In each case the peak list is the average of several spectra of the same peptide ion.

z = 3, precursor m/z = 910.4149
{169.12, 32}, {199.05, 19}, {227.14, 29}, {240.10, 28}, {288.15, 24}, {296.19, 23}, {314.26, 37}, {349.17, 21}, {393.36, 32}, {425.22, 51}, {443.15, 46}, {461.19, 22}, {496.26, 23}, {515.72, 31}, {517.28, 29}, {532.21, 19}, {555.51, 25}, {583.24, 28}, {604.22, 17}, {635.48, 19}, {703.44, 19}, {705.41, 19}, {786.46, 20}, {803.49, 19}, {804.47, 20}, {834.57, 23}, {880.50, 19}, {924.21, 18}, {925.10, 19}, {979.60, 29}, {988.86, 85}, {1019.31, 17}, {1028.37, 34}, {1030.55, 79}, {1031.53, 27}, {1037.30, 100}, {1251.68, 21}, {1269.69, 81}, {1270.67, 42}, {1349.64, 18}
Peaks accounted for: 517.28 is y5 | 604.22 is y6 +S | 705.41 is y7 +T | 834.57 is y8 +E | 1030.55 is y10 +PV | 515.72 is y10²⁺ | 1269.69 is y13 +PAA | 635.48 is y13²⁺ | 988.86 is y21²⁺ | 1037.30 is y22²⁺ +P | 1251.68 is y13-H2O | 979.60 is y21-H2O²⁺ | 1031.53 is y10 iso1 | 1270.67 is y13 iso1
Top candidate: SDSEAS(+79.97)PPPTPAAATPAAPVETSPSSAR
Confidence: 0.40
Close rivals: S(+79.97)DSEASPPPTPAAATPAAPVETSPSSAR (0.25); SDS(+79.97)EASPPPTPAAATPAAPVETSPSSAR (0.15); SDSEASPPPTPAAAT(+79.97)PAAPVETSPSSAR (0.05); anything else (0.15)

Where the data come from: Source species: Zea mays. These are HCD spectra. Expect fragment mass errors of up to 0.5 m/z.